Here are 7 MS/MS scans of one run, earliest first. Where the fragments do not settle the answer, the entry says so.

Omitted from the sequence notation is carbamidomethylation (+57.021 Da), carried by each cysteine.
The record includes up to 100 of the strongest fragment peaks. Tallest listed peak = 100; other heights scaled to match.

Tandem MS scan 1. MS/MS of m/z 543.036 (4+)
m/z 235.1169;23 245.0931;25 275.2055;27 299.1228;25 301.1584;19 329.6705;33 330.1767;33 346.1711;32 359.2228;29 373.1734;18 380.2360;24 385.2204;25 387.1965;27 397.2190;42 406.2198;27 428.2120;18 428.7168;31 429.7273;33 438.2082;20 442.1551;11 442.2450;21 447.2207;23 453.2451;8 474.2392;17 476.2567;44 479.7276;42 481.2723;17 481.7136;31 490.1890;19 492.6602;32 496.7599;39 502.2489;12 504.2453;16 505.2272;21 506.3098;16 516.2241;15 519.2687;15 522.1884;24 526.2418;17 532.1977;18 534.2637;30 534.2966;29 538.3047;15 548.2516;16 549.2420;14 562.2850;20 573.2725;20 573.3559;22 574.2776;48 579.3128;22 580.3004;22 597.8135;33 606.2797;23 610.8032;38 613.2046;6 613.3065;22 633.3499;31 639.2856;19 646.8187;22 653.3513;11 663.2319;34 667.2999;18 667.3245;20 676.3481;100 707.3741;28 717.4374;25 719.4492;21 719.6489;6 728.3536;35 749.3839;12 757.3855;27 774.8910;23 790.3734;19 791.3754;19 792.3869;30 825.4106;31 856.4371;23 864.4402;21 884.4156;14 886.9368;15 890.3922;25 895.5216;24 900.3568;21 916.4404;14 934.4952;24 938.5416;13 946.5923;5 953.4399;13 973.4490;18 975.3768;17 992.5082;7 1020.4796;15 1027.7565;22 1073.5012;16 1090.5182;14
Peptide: IKPHQIYAAGDLADPHGTHK - 90%
PTMs: none
Residues the ladder does not order: I1-I6, Y7-A9, L12-A13, P15-H16, T18-K20
Fragment ions:
| m/z | ion |
|---|---|
| 329.6705 | y6-H2O^2 |
| 359.2228 | b6^2 |
| 385.2204 | y3 |
| 442.2450 | y4 |
| 574.2776 | y11^2 |
| 597.8135 | b11^2 |
| 676.3481 | y6 |
| 717.4374 | b6 |
| 791.3754 | y7 |
| 864.4402 | b16^2 |
| 1073.5012 | y10-NH3 |
| 1090.5182 | y10 |

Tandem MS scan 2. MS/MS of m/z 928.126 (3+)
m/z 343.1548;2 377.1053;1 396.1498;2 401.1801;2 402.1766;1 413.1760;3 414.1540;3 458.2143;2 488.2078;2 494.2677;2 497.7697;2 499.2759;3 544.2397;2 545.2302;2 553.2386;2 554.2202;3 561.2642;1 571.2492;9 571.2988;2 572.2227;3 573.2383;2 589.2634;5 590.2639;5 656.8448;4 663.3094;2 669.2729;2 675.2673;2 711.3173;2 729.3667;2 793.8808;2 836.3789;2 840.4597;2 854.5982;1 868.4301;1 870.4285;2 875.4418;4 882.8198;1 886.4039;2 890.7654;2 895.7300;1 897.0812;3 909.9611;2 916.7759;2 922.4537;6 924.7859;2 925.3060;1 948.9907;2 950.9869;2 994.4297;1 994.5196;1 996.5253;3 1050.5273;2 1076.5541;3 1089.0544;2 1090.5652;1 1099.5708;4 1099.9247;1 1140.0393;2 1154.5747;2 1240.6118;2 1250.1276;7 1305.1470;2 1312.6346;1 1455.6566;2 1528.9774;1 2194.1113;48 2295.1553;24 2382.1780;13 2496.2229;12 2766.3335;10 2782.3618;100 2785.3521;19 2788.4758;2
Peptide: SAQNSTPSIANNTSVNTTPGSHEVLQK - 90%
PTMs: none
Protein: NLP/P60 protein peptidase family C40 (Fjoh_1954, A5FIH4)
Position in protein: 73-99
Species: Flavobacterium johnsoniae
Residues the ladder does not order: S1-A2, P7-I9, A10-T18, P19-G20, S21-K27
Fragment ions:
| m/z | ion |
|---|---|
| 401.1801 | b4 |
| 488.2078 | b5 |
| 497.7697 | y9^2 |
| 561.2642 | a6 |
| 571.2492 | b6-H2O |
| 572.2227 | b6-NH3 |
| 589.2634 | b6 |
| 669.2729 | b7-NH3 |
| 840.4597 | y7 |
| 868.4301 | b9-H2O |
| 922.4537 | p-NH3^3 |
| 948.9907 | y18^2 |
| 994.5196 | y9 |
| 996.5253 | y19-H2O^2 |
| 1089.0544 | y21-NH3^2 |
| 1312.6346 | y25^2 |
| 1455.6566 | b15-NH3 |
| 2194.1113 | y21 |
| 2295.1553 | y22 |
| 2382.1780 | y23 |
| 2496.2229 | y24 |
| 2782.3618 | p |

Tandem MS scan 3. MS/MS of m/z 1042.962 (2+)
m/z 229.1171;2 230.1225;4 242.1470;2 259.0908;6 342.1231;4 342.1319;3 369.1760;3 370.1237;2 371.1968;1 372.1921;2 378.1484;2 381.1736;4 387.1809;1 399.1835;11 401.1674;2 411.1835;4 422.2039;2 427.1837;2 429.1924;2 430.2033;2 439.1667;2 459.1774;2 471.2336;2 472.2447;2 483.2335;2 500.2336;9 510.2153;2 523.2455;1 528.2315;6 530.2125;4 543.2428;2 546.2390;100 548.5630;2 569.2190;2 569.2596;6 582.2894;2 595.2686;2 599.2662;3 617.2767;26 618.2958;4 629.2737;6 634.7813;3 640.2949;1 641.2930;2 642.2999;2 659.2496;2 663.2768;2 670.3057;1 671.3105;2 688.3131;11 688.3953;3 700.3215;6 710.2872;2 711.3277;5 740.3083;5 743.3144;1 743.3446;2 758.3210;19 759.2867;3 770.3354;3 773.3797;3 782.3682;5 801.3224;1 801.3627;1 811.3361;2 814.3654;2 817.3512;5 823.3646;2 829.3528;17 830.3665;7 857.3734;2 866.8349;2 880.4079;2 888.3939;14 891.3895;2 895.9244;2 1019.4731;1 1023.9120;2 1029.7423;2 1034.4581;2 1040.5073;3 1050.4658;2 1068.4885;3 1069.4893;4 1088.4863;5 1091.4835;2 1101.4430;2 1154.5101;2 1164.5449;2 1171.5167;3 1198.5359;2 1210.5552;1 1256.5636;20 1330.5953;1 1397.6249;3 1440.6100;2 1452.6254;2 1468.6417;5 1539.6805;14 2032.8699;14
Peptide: EVEAAEEAPAAEAEAAPATEE - 99%
PTMs: none
Protein: Small ribosomal subunit protein uS2 (rpsB, A5FJG9)
Position in protein: 234-254
Species: Flavobacterium johnsoniae
Residues the ladder does not order: E1-V2, E3-A4, P9-A10, P17-A18, T19-E21
Fragment ions:
| m/z | ion |
|---|---|
| 229.1171 | b2 |
| 259.0908 | y2-H2O |
| 369.1760 | int. EAPA |
| 378.1484 | y3 |
| 399.1835 | int. PATE |
| 401.1674 | int. EAAE |
| 411.1835 | b4-H2O |
| 427.1837 | int. EEAP |
| 429.1924 | b4 |
| 500.2336 | b5 |
| 528.2315 | y5-H2O |
| 546.2390 | y5 |
| 569.2596 | int. PAAEAE |
| 599.2662 | y6-H2O |
| 617.2767 | y6 |
| 629.2737 | b6 |
| 670.3057 | y7-H2O |
| 688.3131 | y7 |
| 740.3083 | b7-H2O |
| 758.3210 | b7 |
| 801.3627 | a8 |
| 811.3361 | b8-H2O |
| 817.3512 | y8 |
| 829.3528 | b8 |
| 888.3939 | y9 |
| 1034.4581 | p-NH3^2 |
| 1050.4658 | b11-H2O |
| 1068.4885 | b11 |
| 1088.4863 | y11 |
| 1256.5636 | y13 |
| 1397.6249 | b14 |
| 1468.6417 | b15 |
| 1539.6805 | b16 |

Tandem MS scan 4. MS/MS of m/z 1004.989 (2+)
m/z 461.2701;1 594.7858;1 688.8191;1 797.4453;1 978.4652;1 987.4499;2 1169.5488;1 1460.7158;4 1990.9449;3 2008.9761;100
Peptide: FSSNLHSESAQNVFSVQK - 60% / something else - 40%
Fragment ions:
| m/z | ion |
|---|---|
| 461.2701 | y4 |
| 1460.7158 | y13 |
| 2008.9761 | p |

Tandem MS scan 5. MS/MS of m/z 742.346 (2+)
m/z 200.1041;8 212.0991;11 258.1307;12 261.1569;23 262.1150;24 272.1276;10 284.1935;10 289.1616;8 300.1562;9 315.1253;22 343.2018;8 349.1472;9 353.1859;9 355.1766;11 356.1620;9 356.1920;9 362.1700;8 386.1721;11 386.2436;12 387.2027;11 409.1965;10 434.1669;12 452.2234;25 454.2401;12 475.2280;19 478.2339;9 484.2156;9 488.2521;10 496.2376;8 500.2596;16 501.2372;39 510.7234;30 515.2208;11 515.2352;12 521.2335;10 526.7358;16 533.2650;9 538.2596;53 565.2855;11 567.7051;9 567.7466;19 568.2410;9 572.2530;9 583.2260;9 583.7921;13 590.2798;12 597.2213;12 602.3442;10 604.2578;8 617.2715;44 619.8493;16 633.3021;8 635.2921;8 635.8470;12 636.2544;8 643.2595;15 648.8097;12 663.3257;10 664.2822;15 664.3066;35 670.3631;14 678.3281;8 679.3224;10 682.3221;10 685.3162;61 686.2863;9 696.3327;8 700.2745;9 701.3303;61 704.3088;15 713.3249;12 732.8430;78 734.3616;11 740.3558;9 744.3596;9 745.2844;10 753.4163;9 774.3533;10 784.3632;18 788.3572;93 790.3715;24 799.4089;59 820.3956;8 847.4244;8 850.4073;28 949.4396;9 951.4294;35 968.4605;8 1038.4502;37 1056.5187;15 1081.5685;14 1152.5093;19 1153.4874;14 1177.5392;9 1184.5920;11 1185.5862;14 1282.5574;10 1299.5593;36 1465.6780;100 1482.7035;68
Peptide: ALFNSYSYAEYR - 99%
PTMs: none
Protein: Thiol-disulfide isomerase or thioredoxin (SAMN05444388_11195, A0A1M5TEG4)
Position in protein: 8-19
Species: Flavobacterium johnsoniae
Residues the ladder does not order: A1-L2, A9-R12
Fragment ions:
| m/z | ion |
|---|---|
| 349.1472 | int. FNS |
| 386.1721 | y6-NH3^2 |
| 510.7234 | y8-H2O^2 |
| 521.2335 | y4-NH3 |
| 533.2650 | b5 |
| 538.2596 | y4 |
| 567.7466 | y9-H2O^2 |
| 568.2410 | y9-NH3^2 |
| 678.3281 | b6-H2O |
| 696.3327 | b6 |
| 701.3303 | y5 |
| 788.3572 | y6 |
| 951.4294 | y7 |
| 1038.4502 | y8 |
| 1152.5093 | y9 |
| 1299.5593 | y10 |
Likely also present: IGEQAWIAYYNR, charge 2, m/z 742.37; its peaks: y2 289.1616, b3 300.1562, y3 452.2234, y6 799.4089, y8 1056.5187

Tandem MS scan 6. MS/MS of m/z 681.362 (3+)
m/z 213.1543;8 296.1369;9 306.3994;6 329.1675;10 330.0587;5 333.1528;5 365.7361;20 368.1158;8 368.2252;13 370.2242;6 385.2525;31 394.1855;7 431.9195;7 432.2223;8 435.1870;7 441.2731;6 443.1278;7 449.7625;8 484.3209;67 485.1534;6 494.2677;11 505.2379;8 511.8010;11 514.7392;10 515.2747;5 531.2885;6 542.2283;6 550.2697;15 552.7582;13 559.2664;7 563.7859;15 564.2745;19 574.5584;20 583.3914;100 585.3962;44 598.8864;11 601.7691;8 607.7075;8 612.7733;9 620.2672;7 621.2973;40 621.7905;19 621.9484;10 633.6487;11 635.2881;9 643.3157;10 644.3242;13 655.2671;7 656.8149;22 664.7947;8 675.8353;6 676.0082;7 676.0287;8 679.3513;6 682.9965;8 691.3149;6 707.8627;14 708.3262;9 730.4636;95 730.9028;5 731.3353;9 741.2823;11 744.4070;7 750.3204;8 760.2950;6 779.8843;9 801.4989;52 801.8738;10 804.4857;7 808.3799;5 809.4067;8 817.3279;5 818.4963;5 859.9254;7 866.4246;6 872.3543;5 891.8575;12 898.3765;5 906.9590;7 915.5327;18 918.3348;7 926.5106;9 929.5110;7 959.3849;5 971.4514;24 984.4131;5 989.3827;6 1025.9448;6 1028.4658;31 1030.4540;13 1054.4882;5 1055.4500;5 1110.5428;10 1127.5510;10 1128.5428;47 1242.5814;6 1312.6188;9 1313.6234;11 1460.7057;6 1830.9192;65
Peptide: LVIDDHDYGVNAFVVPLR - 99%
PTMs: none
Protein: acyl-CoA oxidase (SAMN05444388_104191, A0A1M5MJ46)
Position in protein: 324-341
Species: Flavobacterium johnsoniae
Residues the ladder does not order: L1-D4, D5-D7, P16-R18
Fragment ions:
| m/z | ion |
|---|---|
| 365.7361 | y6^2 |
| 368.2252 | y3-NH3 |
| 385.2525 | y3 |
| 432.2223 | int. VNAF |
| 435.1870 | int. DYGV |
| 441.2731 | b4 |
| 449.7625 | y8-NH3^2 |
| 484.3209 | y4 |
| 514.7392 | b9^2 |
| 564.2745 | b10^2 |
| 583.3914 | y5 |
| 612.7733 | b11-NH3^2 |
| 621.2973 | b11^2 |
| 656.8149 | b12^2 |
| 730.4636 | y6 |
| 779.8843 | b14^2 |
| 801.4989 | y7 |
| 808.3799 | b7 |
| 906.9590 | y16-NH3^2 |
| 915.5327 | y8 |
| 971.4514 | b8 |
| 1028.4658 | b9 |
| 1127.5510 | b10 |
| 1312.6188 | b12 |
| 1313.6234 | b12 iso1 |

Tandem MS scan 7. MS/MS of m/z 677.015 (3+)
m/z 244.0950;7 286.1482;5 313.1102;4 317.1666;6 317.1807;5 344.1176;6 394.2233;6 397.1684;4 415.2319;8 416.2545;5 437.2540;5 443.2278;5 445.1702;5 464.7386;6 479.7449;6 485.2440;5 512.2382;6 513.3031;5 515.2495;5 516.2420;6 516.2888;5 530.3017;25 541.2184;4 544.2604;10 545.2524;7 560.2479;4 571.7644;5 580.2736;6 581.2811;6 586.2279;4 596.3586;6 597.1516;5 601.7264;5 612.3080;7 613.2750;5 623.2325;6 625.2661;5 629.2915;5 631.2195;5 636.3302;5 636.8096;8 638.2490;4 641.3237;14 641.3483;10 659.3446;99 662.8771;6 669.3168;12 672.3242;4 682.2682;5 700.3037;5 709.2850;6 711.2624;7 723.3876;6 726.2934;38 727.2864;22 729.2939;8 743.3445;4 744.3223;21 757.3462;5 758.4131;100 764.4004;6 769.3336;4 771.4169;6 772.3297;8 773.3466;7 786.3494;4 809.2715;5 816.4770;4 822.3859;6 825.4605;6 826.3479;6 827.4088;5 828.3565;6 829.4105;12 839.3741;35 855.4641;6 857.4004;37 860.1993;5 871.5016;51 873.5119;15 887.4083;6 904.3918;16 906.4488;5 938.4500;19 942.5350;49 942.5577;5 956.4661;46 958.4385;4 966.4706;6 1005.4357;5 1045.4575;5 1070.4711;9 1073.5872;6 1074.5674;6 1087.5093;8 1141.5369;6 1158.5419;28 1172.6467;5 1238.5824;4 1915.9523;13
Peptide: IANDNESLVMALVENIQR - 99%
PTMs: none
Residues the ladder does not order: A2-S7, I16-R18
Fragment ions:
| m/z | ion |
|---|---|
| 286.1482 | y2-NH3 |
| 344.1176 | int. NDN |
| 397.1684 | b4-NH3 |
| 416.2545 | y3 |
| 530.3017 | y4 |
| 659.3446 | y5 |
| 726.2934 | b7-H2O |
| 727.2864 | b7-NH3 |
| 744.3223 | b7 |
| 758.4131 | y6 |
| 857.4004 | b8 |
| 871.5016 | y7 |
| 938.4500 | b9-H2O |
| 942.5350 | y8 |
| 956.4661 | b9 |
| 1070.4711 | b10-NH3 |
| 1073.5872 | y9 |
| 1087.5093 | b10 |
| 1158.5419 | b11 |
| 1172.6467 | y10 |
| 1915.9523 | y17 |

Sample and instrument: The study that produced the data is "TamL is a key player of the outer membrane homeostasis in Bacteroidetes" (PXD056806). Origin (species): Flavobacterium johnsoniae. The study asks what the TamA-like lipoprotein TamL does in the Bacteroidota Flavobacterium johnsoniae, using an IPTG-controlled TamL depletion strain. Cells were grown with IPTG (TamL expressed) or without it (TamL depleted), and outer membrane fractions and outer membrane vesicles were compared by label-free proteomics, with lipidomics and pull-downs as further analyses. The sample: medium: CYE medium. Cleavage enzyme: trypsin. What were the spectra measured on? timsTOF Pro.